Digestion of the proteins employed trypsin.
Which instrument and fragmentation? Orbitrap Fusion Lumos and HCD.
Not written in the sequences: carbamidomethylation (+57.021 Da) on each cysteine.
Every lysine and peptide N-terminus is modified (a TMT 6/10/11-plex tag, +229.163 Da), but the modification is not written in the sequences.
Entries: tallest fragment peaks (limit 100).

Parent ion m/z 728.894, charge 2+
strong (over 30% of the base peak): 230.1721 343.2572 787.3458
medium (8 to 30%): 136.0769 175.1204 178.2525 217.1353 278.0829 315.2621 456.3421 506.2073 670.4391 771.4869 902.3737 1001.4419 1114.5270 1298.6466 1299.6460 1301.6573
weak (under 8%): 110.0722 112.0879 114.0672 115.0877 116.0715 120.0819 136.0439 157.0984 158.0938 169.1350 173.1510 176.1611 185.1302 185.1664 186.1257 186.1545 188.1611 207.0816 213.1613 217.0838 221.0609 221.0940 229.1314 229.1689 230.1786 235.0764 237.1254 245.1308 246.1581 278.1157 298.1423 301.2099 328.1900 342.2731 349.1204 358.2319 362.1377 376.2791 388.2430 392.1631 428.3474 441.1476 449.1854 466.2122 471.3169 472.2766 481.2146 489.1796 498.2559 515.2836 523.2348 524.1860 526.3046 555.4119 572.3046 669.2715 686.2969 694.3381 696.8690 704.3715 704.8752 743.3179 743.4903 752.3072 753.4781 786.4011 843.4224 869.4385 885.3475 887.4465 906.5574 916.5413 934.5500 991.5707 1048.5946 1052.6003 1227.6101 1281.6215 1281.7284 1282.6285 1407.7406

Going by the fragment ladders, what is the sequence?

For precursor m/z 728.894 and charge 2+: neutral mass 1455.773 Da.

The y-ion series, read from the C-terminus, with a start of 19.018 (water plus a proton):
y1 175.1204: +156.1026 = R
y2 246.1581: +71.0377 = A
y? 466.2122: +220.0541 = a gap, not read here
y? 523.2348: +57.0226 = G
y? 686.2969: +163.0621 = Y
y? 787.3458: +101.0489 = T
y? 902.3737: +115.0279 = D
y? 1001.4419: +99.0682 = V
y? 1114.5270: +113.0851 = L/I
From the final y ion to the full peptide (MH+): 342.25 = L/I with the terminal +229.16

b series read N-terminus first; origin at a proton (1.007):
b1 343.2572: +342.2499 = L/I with the terminal +229.16
b2 456.3421: +113.0849 = L/I
b3 555.4119: +99.0698 = V
b4 670.4391: +115.0272 = D
b5 771.4869: +101.0478 = T
b6 934.5500: +163.0631 = Y
b7 991.5707: +57.0207 = G
b8 1048.5946: +57.0239 = G
Going from the last b ion to the whole peptide (MH+ minus water): 390.18 = a gap, not read here

b 1048.5946 plus y 246.1581 differs from the neutral mass plus two protons by 163.04 = M(+31.99)

The peptide that matches is IIVDTYGGM[Dioxidation]AR, with a calculated mass of 1455.759 Da. The mass differences alone cannot distinguish L from I.

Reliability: 0.90
Peaks accounted for: y1 175.1204 | y2 246.1581 | y4 466.2122 | y5 523.2348 | y6 686.2969 | y7 787.3458 | y8 902.3737 | y9 1001.4419 | y10 1114.5270 | b1 343.2572 | b2 456.3421 | b3 555.4119 | b4 670.4391 | b5 771.4869 | b6 934.5500 | b7 991.5707 | b8 1048.5946 | y1-NH3 158.0938 | y2-NH3 229.1314 | y3-NH3 392.1631 | y4-NH3 449.1854 | y5-NH3 506.2073 | y6-NH3 669.2715 | y8-NH3 885.3475 | b5-H2O 753.4781 | b6-H2O 916.5413 | a1 315.2621 | a2 428.3474 | a5 743.4903 | a6 906.5574 | int IV-CO 185.1664 | int M[Dioxidation]A-CO 207.0816 | int IV 213.1613 | int DT 217.0838 | int GM[Dioxidation] 221.0609 | int YG 221.0940 | int M[Dioxidation]A 235.0764 | int GGM[Dioxidation] 278.0829 | int YGG 278.1157 | int IVD 328.1900 | int GGM[Dioxidation]A 349.1204 | int YGGM[Dioxidation] 441.1476 | R-NH3 immonium 112.0879 | Y immonium 136.0769 | cleaved tag 230.1721